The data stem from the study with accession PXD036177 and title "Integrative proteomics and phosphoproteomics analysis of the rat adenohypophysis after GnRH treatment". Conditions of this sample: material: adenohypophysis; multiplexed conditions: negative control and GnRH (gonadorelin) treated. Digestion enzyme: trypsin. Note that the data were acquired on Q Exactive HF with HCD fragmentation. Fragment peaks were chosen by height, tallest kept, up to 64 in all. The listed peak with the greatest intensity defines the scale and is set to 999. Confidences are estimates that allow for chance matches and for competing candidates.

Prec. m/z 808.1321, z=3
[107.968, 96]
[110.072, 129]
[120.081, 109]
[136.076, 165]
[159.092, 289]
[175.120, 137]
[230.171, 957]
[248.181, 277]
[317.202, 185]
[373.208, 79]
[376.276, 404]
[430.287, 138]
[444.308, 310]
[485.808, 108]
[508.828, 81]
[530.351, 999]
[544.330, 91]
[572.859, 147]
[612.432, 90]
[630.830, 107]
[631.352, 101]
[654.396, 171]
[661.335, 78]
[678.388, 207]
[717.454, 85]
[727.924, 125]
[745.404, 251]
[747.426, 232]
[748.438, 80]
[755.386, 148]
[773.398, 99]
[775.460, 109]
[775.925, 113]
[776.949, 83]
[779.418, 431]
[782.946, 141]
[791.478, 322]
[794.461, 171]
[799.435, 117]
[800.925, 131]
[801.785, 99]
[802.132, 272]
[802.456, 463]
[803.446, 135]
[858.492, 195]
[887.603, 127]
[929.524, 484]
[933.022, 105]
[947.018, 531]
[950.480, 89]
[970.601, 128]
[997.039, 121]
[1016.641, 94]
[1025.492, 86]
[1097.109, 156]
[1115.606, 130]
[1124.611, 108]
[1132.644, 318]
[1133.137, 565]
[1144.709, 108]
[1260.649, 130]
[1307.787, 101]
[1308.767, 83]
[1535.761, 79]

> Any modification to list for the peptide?
Yes. Modification list: a TMT 6/10/11-plex tag on the N-terminus, a TMT 6/10/11-plex tag on K12 and a TMT 6/10/11-plex tag on K15.

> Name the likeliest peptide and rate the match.
(+229.16)-SISNNLAWYQEK(+229.16)PGK(+229.16)
Match confidence: 0.99

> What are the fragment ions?
imm. Y = 136.076; imm. W = 159.092; tag ion = 230.171; b1 = 317.202; y1 = 376.276; b2 = 430.287; y4^2 = 444.308; y5^2 = 508.828; y3 = 530.351; y6^2 = 572.859; y7^2 = 654.396; b5 = 745.404; y8^2 = 747.426; y9^2 = 782.946; parent-H2O^3 = 802.132; parent-NH3^3 = 802.456; b6 = 858.492; y4 = 887.603; b7 = 929.524; b12^2 = 947.018; y13^2 = 997.039; y5 = 1016.641; b8 = 1115.606; y6 = 1144.709; b9-H2O = 1260.649; y7 = 1307.787; b11 = 1535.761

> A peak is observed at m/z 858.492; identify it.
m/z: 858.492 | Ion: b6 | Description: the first 6 residues (SISNNL), charge 1+

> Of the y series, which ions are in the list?
y1, y3, y4, y5, y6, y7, y8, y9 and y13.